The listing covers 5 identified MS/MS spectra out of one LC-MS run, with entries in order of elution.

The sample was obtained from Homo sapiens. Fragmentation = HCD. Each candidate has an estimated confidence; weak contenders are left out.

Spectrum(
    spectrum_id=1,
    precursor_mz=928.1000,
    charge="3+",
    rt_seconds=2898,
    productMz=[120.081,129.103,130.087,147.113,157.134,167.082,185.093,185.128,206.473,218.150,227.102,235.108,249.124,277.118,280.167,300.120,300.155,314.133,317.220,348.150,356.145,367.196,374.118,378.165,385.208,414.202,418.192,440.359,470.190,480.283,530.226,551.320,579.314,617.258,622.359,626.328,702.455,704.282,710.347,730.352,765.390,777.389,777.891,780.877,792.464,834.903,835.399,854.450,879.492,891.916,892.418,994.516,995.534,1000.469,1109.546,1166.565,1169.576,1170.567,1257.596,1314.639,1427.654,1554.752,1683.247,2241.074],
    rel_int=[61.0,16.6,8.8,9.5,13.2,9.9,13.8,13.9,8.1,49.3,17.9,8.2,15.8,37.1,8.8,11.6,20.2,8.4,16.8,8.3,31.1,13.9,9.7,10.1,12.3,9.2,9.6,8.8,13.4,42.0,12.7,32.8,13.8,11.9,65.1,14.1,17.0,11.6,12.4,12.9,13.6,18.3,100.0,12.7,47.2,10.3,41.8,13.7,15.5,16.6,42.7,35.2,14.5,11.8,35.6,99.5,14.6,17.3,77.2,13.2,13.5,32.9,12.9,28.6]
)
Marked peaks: 147.113 [y1 +K] | 218.150 [y2 +A] | 317.220 [y3 +V] | 480.283 [y4 +Y] | 551.320 [y5 +A] | 622.359 [y6 +A] | 792.464 [y8 +GL] | 879.492 [y9 +S] | 994.516 [y10 +D] | 1109.546 [y11 +D] | 1166.565 [y12 +G] | 891.916 [y17(2+)] | 277.118 [b2 +FE] | 378.165 [b3 +T] | 1000.469 [b9] | 129.103 [y1-H2O] | 130.087 [y1-NH3] | 249.124 [a2] | 157.134 [internal-LA-CO] | 167.082 [internal-SP-H2O] | 185.093 [internal-SP] | 185.128 [internal-LA] | 227.102 [internal-PE] | 235.108 [internal-SF] | 314.133 [internal-SPE] | 356.145 [internal-PEE] | 470.190 [internal-PEEN] | 617.258 [internal-PEENF] | 120.081 [Imm-F]
Candidate: FETSTLSFSPEENFGDDSGLAAYVAK 99%
Modifications: none | Formula: C124H180N28O45 | Share of listed intensity explained: 53% | Neutral mass: 2781.278 Da

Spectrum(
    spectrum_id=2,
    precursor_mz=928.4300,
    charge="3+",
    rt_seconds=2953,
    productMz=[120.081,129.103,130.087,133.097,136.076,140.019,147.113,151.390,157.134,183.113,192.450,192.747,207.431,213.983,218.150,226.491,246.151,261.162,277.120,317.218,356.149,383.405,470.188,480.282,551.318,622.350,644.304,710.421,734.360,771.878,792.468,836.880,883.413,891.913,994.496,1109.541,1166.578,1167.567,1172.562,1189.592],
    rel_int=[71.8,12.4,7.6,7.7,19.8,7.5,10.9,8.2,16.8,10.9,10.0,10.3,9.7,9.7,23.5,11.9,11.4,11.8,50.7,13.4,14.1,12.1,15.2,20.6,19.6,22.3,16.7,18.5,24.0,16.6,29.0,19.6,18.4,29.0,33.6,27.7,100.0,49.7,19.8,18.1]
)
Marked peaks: 147.113 [y1 +K] | 218.150 [y2 +A] | 317.218 [y3 +V] | 480.282 [y4 +Y] | 551.318 [y5 +A] | 622.350 [y6 +A] | 792.468 [y8 +GL] | 1109.541 [y11 +DDS] | 1166.578 [y12 +G] | 891.913 [y17(2+)] | 277.120 [b2 +FE] | 129.103 [y1-H2O] | 130.087 [y1-NH3] | 356.149 [internal-PEE] | 470.188 [internal-PEEN] | 120.081 [Imm-F] | 136.076 [Imm-Y]
Candidate: FETSTLSFSPEENFGDDSGLAAYVAK with an M+1 precursor 90%
Modifications: none | Formula: C124H180N28O45 | Share of listed intensity explained: 57% | Neutral mass: 2782.268 Da (M+1 peak)

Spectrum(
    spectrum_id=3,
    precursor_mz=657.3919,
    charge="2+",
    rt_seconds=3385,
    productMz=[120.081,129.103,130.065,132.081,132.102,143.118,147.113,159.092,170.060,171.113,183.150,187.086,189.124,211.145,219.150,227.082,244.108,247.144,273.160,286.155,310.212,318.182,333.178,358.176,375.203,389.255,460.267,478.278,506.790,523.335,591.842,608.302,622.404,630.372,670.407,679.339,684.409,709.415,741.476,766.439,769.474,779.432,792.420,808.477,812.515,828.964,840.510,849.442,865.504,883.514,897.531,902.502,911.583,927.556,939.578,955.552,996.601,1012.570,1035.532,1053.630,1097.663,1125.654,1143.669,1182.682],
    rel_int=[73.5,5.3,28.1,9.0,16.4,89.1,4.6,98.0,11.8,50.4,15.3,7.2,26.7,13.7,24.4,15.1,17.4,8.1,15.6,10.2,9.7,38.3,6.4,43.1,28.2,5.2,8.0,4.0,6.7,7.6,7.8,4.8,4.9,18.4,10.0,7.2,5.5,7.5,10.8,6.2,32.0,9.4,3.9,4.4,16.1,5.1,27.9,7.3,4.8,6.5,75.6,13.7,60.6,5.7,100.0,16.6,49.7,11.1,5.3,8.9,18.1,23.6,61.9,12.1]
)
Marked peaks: 132.102 [y1 +L] | 189.124 [y2 +G] | 375.203 [y3 +W] | 684.409 [y6 +PIV] | 897.531 [y8 +GR] | 996.601 [y9 +V] | 1143.669 [y10 +F] | 171.113 [b2 +AV] | 318.182 [b3 +F] | 630.372 [b6 +VGR] | 840.510 [b8 +PI] | 939.578 [b9 +V] | 1125.654 [b10 +W] | 1182.682 [b11 +G] | 591.842 [b11(2+)] | 709.415 [b7-H2O] | 143.118 [a2] | 812.515 [a8] | 911.583 [a9] | 1097.663 [a10] | 183.150 [internal-PI-CO] | 211.145 [internal-PI] | 219.150 [internal-VF-CO] | 244.108 [internal-WG] | 247.144 [internal-VF] | 286.155 [internal-VW] | 310.212 [internal-PIV] | 460.267 [internal-FVGR] | 120.081 [Imm-F] | 159.092 [Imm-W]
Candidate: AVFVGRPIVWGL 99%
Modifications: none | Formula: C65H100N16O13 | Share of listed intensity explained: 74% | Neutral mass: 1312.769 Da

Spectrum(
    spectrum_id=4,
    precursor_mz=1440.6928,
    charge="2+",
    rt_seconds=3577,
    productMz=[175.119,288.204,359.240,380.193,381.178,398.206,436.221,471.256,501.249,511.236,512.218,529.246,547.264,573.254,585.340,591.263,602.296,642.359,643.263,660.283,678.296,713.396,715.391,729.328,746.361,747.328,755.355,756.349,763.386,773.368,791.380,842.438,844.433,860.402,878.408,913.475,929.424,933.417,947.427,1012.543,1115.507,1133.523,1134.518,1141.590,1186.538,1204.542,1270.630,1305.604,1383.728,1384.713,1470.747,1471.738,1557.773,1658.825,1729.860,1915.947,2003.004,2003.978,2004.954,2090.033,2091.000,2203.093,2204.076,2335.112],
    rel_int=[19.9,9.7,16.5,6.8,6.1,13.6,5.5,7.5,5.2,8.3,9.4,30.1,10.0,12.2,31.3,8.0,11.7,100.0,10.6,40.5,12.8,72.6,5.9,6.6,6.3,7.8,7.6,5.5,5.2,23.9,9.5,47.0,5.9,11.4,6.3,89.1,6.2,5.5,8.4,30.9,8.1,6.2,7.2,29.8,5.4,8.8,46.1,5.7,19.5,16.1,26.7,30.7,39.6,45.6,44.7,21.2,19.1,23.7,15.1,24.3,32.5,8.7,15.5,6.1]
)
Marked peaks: 175.119 [y1 +R] | 288.204 [y2 +L] | 359.240 [y3 +A] | 585.340 [y5 +PE] | 642.359 [y6 +G] | 713.396 [y7 +A] | 842.438 [y8 +E] | 913.475 [y9 +A] | 1012.543 [y10 +V] | 1141.590 [y11 +E] | 1270.630 [y12 +E] | 1470.747 [y14 +SI] | 1557.773 [y15 +S] | 1658.825 [y16 +T] | 1729.860 [y17 +A] | 1915.947 [y18 +W] | 2203.093 [y21 +LSS] | 678.296 [b7] | 791.380 [b8 +L] | 878.408 [b9 +S] | 471.256 [y4-NH3] | 398.206 [b5-H2O] | 529.246 [b6-H2O] | 660.283 [b7-H2O] | 773.368 [b8-H2O] | 860.402 [b9-H2O] | 947.427 [b10-H2O] | 1133.523 [b11-H2O] | 1204.542 [b12-H2O] | 1305.604 [b13-H2O] | 763.386 [a8] | 1134.518 [b11-H2O 13C]
Candidate: SLGTGMMLSSWATSSIEEVAEAGPEALR 99%
Modifications: none | Formula: C122H198N32O44S2 | Share of listed intensity explained: 70% | Neutral mass: 2879.371 Da

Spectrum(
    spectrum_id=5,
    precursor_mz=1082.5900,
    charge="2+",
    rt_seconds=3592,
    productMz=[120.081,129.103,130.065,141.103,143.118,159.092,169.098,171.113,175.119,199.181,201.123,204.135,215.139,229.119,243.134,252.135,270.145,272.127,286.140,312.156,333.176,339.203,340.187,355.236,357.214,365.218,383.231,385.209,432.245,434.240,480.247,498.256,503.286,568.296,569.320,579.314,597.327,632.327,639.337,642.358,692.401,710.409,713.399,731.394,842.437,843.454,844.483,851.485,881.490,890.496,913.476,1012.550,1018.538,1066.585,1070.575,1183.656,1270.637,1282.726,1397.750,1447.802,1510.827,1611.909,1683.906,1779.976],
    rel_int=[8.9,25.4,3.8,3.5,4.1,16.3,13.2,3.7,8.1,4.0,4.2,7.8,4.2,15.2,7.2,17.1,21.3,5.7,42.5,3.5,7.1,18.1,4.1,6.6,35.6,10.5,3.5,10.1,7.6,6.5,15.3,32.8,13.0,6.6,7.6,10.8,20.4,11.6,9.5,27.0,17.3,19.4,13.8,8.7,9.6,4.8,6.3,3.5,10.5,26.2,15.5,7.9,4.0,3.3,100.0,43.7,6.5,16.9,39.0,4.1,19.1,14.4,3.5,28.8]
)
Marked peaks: 204.135 [y2 +GK] | 333.176 [y3 +E] | 432.245 [y4 +V] | 503.286 [y5 +A] | 632.327 [y6 +E] | 731.394 [y7 +V] | 844.483 [y8 +I] | 1070.575 [y10 +PE] | 1183.656 [y11 +L] | 1282.726 [y12 +V] | 1397.750 [y13 +D] | 1510.827 [y14 +I] | 1779.976 [y17 +PAT] | 890.496 [y17(2+)] | 229.119 [b2 +LD] | 286.140 [b3 +G] | 385.209 [b4 +V] | 129.103 [y1-H2O] | 881.490 [y17-H2O(2+)] | 201.123 [a2] | 357.214 [a4] | 141.103 [internal-PA-CO] | 143.118 [internal-AV-CO] | 169.098 [internal-PA] | 171.113 [internal-AV] | 215.139 [internal-TI] | 243.134 [internal-EI] | 252.135 [internal-PAT-H2O] | 270.145 [internal-PAT] | 272.127 [internal-DGV] | 340.187 [internal-LPE] | 383.231 [internal-PATI] | 498.256 [internal-PATID] | 568.296 [internal-PEIVE] | 597.327 [internal-PATIDV] | 639.337 [internal-PEIVEA]
Candidate: LDGVPATIDVLPEIVEAVEGK 99%
Modifications: none | Formula: C97H162N22O33 | Share of listed intensity explained: 70% | Neutral mass: 2163.165 Da